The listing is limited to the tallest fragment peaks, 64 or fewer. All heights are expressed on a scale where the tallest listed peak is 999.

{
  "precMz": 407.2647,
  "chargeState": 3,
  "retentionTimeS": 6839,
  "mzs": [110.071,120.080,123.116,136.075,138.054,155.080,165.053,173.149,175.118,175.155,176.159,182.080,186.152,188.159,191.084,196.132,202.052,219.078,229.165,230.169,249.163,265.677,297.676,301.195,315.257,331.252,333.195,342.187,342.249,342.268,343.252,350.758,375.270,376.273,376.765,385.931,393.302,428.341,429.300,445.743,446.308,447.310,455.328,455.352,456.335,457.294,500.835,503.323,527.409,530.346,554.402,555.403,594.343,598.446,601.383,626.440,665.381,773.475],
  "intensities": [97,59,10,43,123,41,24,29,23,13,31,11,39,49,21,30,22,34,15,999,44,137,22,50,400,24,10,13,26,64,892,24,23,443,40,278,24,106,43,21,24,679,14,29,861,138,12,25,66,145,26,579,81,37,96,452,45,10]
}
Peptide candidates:
  [TMT6plex]-IIVAM[Oxidation]AK[TMT6plex] - firm
PTMs: a TMT 6/10/11-plex tag on the N-terminus, oxidation on M5 and a TMT 6/10/11-plex tag on K7; Chemical formula: C50[13C]8H104N10[15N]2O13S; Monoisotopic mass: 1218.7776 Da; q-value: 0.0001; Protein's organism: Rattus norvegicus; Neutral mass: 1218.772 Da; Order not shown by the fragments: none
Fragment matches: y1 376.273, y2 447.310, y3 594.343, y3²⁺ 297.676, y4 665.381, y4²⁺ 333.195, b1 343.252, b2 456.335, b3 555.403, b4 626.440, b5 773.475, y2-H2O 429.300, y3-CH4SO 530.346, y3-CH4SO²⁺ 265.677, y4-CH4SO 601.383, y4-CH4SO²⁺ 301.195, a1 315.257, a2 428.341, a3 527.409, a4 598.446, prec-CH4SO³⁺ 385.931, internal AM[Oxidation]-CO 191.084, internal AM[Oxidation] 219.078, tag ion 230.169

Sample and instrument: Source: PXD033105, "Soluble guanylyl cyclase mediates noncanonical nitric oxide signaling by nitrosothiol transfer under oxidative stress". Organisms in this study: Mus musculus and Rattus norvegicus. Digestion: trypsin. For these measurements the instrument was Q Exactive HF.